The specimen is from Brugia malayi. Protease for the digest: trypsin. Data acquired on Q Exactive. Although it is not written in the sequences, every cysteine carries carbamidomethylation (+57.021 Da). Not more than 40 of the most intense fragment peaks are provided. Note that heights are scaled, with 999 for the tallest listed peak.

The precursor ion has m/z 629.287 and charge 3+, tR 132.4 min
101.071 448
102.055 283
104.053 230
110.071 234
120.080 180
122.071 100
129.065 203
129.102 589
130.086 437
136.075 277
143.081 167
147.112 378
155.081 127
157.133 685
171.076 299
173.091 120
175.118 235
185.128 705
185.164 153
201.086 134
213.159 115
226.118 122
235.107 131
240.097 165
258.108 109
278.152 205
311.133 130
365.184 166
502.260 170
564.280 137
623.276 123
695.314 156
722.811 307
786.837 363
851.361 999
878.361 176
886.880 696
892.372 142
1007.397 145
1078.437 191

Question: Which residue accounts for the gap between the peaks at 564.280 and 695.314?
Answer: The step is 131.034; methionine (M) has residue mass 131.040 and matches it.

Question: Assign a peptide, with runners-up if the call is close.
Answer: LAEQAERYDDMAQSMK, 99%

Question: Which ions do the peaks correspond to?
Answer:
| m/z | ion |
|---|---|
| 147.112 | y1 |
| 278.152 | y2 |
| 365.184 | y3 |
| 564.280 | y5 |
| 695.314 | y6 |
| 722.811 | y12^2 |
| 786.837 | y13^2 |
| 851.361 | y14^2 |
| 886.880 | y15^2 |
| 185.128 | b2 |
| 129.102 | y1-H2O |
| 130.086 | y1-NH3 |
| 878.361 | y15-NH3^2 |
| 157.133 | a2 |
| 623.276 | precursor-H2O^3 |
| 173.091 | int(AE-CO) |
| 201.086 | int(AE) |
| 240.097 | int(EQ-H2O) |
| 258.108 | int(EQ) |
| 101.071 | immonium Q |
| 102.055 | immonium E |
| 104.053 | immonium M |
| 136.075 | immonium Y |

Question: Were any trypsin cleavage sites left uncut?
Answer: 1 in total, after R7.